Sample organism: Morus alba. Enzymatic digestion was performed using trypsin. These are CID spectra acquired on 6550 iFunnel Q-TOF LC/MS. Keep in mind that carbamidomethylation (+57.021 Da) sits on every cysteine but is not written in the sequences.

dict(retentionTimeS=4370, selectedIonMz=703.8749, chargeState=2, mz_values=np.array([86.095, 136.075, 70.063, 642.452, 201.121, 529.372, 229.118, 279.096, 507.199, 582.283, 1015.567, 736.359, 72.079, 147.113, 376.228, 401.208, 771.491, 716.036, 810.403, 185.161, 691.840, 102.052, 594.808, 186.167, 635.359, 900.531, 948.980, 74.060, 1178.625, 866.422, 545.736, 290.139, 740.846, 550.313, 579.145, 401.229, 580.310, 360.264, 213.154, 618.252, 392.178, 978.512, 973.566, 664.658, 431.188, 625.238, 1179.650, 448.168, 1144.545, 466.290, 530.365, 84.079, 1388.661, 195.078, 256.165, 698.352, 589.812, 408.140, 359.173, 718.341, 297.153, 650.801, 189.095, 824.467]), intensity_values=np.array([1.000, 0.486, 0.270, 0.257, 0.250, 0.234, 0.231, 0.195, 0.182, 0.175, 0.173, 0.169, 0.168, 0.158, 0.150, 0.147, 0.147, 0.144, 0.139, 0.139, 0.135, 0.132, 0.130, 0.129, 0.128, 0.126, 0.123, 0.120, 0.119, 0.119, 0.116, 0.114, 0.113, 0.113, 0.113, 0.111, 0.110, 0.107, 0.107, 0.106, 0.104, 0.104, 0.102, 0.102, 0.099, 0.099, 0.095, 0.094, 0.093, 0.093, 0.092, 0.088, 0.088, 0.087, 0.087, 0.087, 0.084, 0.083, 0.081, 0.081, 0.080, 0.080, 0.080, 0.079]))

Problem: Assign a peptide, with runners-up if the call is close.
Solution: LDYDEEIGLVLK
Confidence: 99%
Could also be: none

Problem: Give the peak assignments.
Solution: immonium L/I (86.095), immonium Y (136.075), y(6) (642.452), a(2) (201.121), y(5) (529.372), b(2) (229.118), internal DY (279.096), b(4) (507.199), y(9) (1015.567), immonium V (72.079), y(1) (147.113), y(7) (771.491), y(8) (900.531), y(10) (1178.625), b(5)-H2O (618.252), b(3) (392.178), y(10)^2+ (589.812), internal YDE (408.140)

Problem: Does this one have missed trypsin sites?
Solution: Missed cleavages: none.

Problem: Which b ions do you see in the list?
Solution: b2, b3 and b4.

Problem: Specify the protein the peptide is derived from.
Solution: TPR repeat-containing thioredoxin TDX (L484_004556, W9QXC8, Morus notabilis), residues 211 to 222.